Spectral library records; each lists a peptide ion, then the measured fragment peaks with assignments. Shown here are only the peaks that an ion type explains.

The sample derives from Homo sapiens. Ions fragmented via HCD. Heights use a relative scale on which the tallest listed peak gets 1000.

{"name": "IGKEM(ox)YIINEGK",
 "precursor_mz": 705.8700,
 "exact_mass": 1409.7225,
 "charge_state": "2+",
 "mz": [129.10,130.09,136.08,147.11,186.12,204.13,216.10,228.13,244.09,299.21,315.17,333.18,410.24,428.25,430.20,447.22,462.20,560.30,575.29,617.33,620.82,649.33,673.39,673.87,674.37,697.35,738.35,836.45,851.43,900.52,919.49,964.52,983.49,984.49,1048.54,1112.53],
 "int": [1000,173,38,312,590,728,34,45,55,48,226,193,70,277,153,546,50,476,86,189,337,717,234,396,440,200,169,283,172,153,216,161,160,161,232,348],
 "ion": ["y1-18","y1-17","immonium Y","y1","y2-18","y2","int(NE-28)","int(IN)","int(NE)","b3","y3-18","y3","b4-18","b4","y4-17","y4","int(GKEM(ox))","y5","b5","y11-64(2+)","y10(2+)","y11(2+)","y6","precursor-64(2+)","precursor-64(2+) isotope","precursor-17(2+)","b6","y7","b7","b8-64","y8-64","b8","y8","y8 isotope","y9-64","y9"]}
Match confidence: confident, 99%

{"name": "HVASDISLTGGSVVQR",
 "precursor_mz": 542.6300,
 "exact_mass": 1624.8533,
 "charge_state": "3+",
 "mz": [110.07,159.08,175.12,183.11,201.12,209.14,216.10,237.14,303.18,346.67,402.25,403.22,453.74,462.74,501.32,510.23,536.63,588.35,623.32,645.37,684.38,692.34,702.40,710.35,803.44,805.43,823.44,898.51,916.53,985.55],
 "int": [148,47,138,37,45,151,33,188,31,197,211,113,39,98,93,309,145,136,193,349,38,644,1000,333,587,123,96,32,50,32],
 "ion": ["immonium H","int(AS)","y1","int(IS-18)","int(IS)","a2","int(TGG)","b2","y2","b7-18(2+)","y3","b8-18(2+)","b9-18(2+)","b9(2+)","y4","b5","precursor-18(3+)","y5","b6","y6","y7-18","b7-18","y7","b7","y8","b8-18","b8","y9-18","y9","y10-18"]}
Match confidence: confident, 99%